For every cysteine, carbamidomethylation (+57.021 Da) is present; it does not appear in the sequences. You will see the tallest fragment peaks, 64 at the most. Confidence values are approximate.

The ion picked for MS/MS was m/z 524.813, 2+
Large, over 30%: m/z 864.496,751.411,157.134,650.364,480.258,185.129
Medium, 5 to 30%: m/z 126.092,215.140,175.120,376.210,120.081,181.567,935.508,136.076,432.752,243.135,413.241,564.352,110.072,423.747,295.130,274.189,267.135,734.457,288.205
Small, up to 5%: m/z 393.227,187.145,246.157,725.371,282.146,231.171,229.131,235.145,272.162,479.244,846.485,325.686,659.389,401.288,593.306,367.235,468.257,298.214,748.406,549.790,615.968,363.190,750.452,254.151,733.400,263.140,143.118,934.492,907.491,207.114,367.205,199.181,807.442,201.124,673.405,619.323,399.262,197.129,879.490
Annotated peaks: 175.120 [y(1) +R], 246.157 [y(2) +A], 393.227 [y(3) +F], 480.258 [y(4) +S], 650.364 [y(5) +K[+42.0106]], 325.686 [y(5)^2+], 751.411 [y(6) +T], 376.210 [y(6)^2+], 864.496 [y(7) +I], 432.752 [y(7)^2+], 185.129 [b(2) +AI], 298.214 [b(3) +I], 399.262 [b(4) +T], 229.131 [y(2)-NH3], 733.400 [y(6)-H2O], 367.205 [y(6)-H2O^2+], 846.485 [y(7)-H2O], 423.747 [y(7)-H2O^2+], 157.134 [a(2)], 187.145 [internal-IT-CO], 197.129 [internal-IT-H2O], 215.140 [internal-IT], 254.151 [internal-TK[+42.0106]-H2O], 272.162 [internal-TK[+42.0106]], 120.081 [imm. F], 126.092 [imm. K(ac)-NH3], 143.118 [imm. K(ac)]
Ranking:
1) AIITK[+42.0106]SFAR (99%)
Share of listed intensity explained: 75%
Bonds covered: 7 of 8
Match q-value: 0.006
Measured neutral mass: 1047.611 Da
Order not fixed by the main ion series: A1-I2

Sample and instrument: The sample comes from Saccharomyces cerevisiae. The sample: material: cells; medium: medium lacking leucine and uracil. Proteins were cut into peptides with trypsin. Instrument = Orbitrap Eclipse; fragmentation = HCD.